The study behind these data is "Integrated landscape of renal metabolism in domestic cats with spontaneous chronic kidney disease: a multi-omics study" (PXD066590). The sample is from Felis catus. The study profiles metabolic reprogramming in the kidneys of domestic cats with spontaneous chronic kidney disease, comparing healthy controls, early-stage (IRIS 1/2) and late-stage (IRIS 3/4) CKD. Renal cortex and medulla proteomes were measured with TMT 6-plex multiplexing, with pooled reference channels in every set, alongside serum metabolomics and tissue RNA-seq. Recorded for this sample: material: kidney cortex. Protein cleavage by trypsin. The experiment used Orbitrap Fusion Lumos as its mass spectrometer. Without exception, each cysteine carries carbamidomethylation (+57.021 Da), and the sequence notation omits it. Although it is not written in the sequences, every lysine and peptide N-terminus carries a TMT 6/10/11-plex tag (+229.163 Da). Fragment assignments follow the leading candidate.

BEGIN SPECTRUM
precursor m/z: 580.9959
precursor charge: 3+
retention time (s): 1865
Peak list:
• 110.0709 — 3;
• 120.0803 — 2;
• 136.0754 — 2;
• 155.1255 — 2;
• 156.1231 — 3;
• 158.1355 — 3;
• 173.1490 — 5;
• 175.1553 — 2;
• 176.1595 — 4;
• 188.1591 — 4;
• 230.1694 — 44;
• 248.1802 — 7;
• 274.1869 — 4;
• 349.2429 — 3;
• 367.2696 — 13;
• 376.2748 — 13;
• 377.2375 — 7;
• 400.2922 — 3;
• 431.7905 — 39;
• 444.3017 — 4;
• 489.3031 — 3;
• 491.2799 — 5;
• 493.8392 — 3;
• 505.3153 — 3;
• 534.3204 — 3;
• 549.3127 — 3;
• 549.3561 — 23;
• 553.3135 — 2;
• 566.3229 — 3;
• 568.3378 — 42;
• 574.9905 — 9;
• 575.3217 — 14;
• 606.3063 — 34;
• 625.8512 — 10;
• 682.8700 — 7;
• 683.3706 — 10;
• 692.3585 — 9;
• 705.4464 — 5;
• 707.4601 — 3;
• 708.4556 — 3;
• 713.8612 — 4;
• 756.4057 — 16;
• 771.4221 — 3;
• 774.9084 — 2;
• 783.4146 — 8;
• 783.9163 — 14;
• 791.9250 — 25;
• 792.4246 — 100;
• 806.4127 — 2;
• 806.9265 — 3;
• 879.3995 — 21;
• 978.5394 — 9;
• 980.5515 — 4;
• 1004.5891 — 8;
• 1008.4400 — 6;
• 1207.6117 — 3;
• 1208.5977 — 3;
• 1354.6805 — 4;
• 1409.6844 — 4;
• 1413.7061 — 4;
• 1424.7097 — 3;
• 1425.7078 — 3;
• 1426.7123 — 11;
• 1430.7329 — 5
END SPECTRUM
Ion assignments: y1 at 376.2748 | y2++ at 367.2696 | y3++ at 431.7905 | y4++ at 489.3031 | y6++ at 568.3378 | y7++ at 625.8512 | y8++ at 682.8700 | b1 at 377.2375 | b2 at 491.2799 | b3 at 606.3063 | b6 at 879.3995 | b7 at 1008.4400 | a1 at 349.2429 | p-H2O+++ at 574.9905 | p-NH3+++ at 575.3217 | imm F at 120.0803 | cleaved tag at 230.1694 | y8++ iso1 at 683.3706
First choice: FNDGTDEKK
Match probability: 99%
Precursor error: -0.2 ppm; Intensity explained: 45%; Backbone bonds with an ion: 7 of 8; Order not shown by the fragments: G4-T5